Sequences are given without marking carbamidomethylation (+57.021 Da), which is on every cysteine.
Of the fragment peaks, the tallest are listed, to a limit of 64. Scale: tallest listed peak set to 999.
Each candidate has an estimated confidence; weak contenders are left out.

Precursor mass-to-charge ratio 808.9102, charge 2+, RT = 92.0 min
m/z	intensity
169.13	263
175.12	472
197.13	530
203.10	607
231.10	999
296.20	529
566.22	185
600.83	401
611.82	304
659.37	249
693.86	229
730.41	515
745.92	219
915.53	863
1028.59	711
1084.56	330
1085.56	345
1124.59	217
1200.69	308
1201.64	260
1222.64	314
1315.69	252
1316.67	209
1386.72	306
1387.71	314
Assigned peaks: [(175.12, "y1"), (203.10, "a2"), (231.10, "b2"), (600.83, "y11 2+"), (659.37, "y5"), (693.86, "y13 2+"), (730.41, "y6"), (915.53, "y8"), (1315.69, "y12"), (1386.72, "y13")]
Proposed sequence: TEADGDLGKAEELLR
Certainty: 0.99
Other contenders: none in contention
Explained intensity: 49%
Cleavages seen: 7 of 14
Protein match: Elongation factor Ts (tsf, Q1LNF7)
Protein positions: 28-42
Protein's organism: Cupriavidus metallidurans
Measured neutral mass: 1615.806 Da

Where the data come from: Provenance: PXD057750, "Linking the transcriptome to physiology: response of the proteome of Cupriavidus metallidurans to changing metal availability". This one is from Cupriavidus metallidurans CH34. Sample details: medium: Tris-buffered mineral salt medium with sodium gluconate. The digestion used trypsin. MS2 spectra: HCD, acquired on Orbitrap Exploris 480.